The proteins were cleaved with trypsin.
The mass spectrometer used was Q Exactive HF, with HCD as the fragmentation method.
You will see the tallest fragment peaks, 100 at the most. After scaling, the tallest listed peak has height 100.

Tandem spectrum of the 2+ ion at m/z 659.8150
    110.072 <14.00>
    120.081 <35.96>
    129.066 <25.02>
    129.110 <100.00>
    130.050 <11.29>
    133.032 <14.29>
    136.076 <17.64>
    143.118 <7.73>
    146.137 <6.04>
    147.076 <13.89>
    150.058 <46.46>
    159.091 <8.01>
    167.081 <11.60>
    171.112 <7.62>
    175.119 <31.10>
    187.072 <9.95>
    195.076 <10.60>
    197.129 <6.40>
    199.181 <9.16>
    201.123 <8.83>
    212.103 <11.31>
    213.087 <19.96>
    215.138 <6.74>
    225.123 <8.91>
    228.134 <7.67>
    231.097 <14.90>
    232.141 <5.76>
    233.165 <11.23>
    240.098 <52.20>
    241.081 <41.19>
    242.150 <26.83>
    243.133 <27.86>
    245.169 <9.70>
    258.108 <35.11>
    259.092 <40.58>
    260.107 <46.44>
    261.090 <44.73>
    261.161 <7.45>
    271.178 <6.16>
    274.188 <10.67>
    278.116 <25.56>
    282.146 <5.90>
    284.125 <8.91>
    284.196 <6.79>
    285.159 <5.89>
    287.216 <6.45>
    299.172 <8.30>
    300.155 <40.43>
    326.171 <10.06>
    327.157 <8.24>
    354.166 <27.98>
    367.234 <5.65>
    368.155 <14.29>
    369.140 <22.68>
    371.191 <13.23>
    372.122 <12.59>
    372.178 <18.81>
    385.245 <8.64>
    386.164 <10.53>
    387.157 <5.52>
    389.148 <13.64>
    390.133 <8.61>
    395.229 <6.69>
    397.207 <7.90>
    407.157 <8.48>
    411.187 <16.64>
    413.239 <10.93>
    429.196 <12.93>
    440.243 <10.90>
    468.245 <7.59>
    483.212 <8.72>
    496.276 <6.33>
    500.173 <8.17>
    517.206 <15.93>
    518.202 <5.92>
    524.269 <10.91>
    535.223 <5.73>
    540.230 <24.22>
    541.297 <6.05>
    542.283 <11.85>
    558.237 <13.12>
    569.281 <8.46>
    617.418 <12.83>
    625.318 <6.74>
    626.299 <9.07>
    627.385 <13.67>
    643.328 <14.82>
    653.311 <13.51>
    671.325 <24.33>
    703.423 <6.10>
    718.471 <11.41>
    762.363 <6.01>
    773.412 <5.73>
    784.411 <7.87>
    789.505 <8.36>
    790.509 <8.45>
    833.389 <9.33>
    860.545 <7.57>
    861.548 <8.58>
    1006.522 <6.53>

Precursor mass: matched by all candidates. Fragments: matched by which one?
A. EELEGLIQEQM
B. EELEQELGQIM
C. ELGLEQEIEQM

A
Ion types: b and y; matched: 9 for A, 3 for B and 7 for C.

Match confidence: 99%
What each peak is: y1 (150.058), a2 (231.097), b2-H2O (241.081), b2 (259.092), y2-H2O (260.107), y2-NH3 (261.090), y2 (278.116), internal LEG-H2O (282.146), internal GLI (284.196), internal LEG (300.155), b3-H2O (354.166), internal QEQ-H2O (368.155), internal IQE (371.191), b3 (372.178), internal QEQ (386.164), y3-H2O (389.148), y3-NH3 (390.133), y3 (407.157), internal LEGL (413.239), internal ELEG (429.196), b4-H2O (483.212), y4-H2O (517.206), y4 (535.223), b5-H2O (540.230), b5 (558.237), a6 (643.328), b6-H2O (653.311), b6 (671.325), b7 (784.411)